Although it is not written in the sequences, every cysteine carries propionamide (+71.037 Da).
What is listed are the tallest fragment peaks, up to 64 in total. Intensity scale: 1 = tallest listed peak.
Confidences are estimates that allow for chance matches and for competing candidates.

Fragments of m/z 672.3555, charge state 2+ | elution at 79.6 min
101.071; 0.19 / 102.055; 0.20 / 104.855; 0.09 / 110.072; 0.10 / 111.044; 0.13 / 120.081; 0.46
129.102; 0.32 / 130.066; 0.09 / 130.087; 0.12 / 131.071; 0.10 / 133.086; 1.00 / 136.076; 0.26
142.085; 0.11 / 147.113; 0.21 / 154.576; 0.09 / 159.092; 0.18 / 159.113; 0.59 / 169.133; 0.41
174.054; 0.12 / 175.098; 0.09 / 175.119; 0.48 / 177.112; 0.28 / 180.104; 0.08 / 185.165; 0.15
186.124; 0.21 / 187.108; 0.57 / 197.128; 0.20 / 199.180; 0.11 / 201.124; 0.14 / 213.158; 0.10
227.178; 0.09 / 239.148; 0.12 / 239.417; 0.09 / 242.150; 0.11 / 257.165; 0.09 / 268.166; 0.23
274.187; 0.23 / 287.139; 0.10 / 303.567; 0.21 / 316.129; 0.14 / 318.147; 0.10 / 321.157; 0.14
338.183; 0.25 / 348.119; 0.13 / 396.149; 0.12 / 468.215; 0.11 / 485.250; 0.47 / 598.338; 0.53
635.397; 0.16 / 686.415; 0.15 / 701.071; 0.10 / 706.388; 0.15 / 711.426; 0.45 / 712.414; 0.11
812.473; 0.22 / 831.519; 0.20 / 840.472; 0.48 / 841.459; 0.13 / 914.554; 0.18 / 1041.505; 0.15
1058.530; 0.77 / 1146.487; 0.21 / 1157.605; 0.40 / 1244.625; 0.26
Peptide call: VSVW(+31.99)ELLFYR, strong
Elemental formula: C65H94N14O17 | Monoisotopic mass: 1342.6921 Da | Precursor mass error: +3.2 ppm | Share of listed intensity explained: 50% | Bond coverage: 9 of 9 | From protein: Epiplakin 1 (EPPK1, A0A3Q1LMV9)
Peak assignments:
- y7, 1058.530
- a2, 159.113
- b2, 187.108
- y4, 598.338
- y1, 175.119
- y6, 840.472
- y3, 485.250
- imm(F), 120.081
- y5, 711.426
- y8, 1157.605
- y9, 1244.625
- imm(Y), 136.076
- y2, 338.183
- b3-18, 268.166
- imm(E), 102.055
- imm(W), 159.092
- y7-17, 1041.505
- y2-17, 321.157
- internal W(+31.99)E, 348.119
- b7-18, 841.459
- y3-17, 468.215
- internal VW(+31.99), 318.147

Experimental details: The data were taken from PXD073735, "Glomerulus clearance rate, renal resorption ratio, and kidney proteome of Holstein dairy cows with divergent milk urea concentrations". The specimen is from Bos taurus. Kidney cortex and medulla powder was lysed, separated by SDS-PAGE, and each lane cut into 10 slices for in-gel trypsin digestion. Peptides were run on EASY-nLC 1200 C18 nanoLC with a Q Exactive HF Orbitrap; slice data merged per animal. Sample details: strain: German Holstein; material: kidney cortex and medulla; medium: total mixed ration, 15% crude protein. The protein sample was treated with trypsin for digestion. Mass spectrometer used: Q Exactive HF.